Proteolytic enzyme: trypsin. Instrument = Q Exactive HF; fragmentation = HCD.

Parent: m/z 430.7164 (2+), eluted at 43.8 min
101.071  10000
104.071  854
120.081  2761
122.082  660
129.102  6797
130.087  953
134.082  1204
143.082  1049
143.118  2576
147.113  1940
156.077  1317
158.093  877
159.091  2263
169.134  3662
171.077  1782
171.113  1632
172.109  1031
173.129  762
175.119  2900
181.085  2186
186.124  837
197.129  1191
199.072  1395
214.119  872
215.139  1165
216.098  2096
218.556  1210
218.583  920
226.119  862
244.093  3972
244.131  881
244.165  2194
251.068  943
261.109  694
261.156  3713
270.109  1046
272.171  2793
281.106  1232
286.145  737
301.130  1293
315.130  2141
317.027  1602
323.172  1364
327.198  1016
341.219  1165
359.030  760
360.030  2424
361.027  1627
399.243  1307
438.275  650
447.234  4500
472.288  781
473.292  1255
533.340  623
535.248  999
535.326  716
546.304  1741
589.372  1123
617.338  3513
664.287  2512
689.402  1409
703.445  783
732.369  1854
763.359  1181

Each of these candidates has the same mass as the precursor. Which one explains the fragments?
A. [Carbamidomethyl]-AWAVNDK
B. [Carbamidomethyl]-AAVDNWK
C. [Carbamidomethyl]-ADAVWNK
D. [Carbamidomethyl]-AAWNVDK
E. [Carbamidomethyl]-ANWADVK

(C)
Matched ions (b and y): 2 for A, 3 for B, 8 for C, 2 for D and 2 for E.

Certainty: probable
Matched peaks: a1+ = 101.071 | y1-H2O+ = 129.102 | y3+ = 447.234 | b2+ = 244.093 | y2+ = 261.156 | y5+ = 617.338 | imm W = 159.091 | b3+ = 315.130 | a2+ = 216.098 | y1+ = 147.113 | y6+ = 732.369 | y4+ = 546.304 | y1-NH3+ = 130.087 | y2-NH3+ = 244.131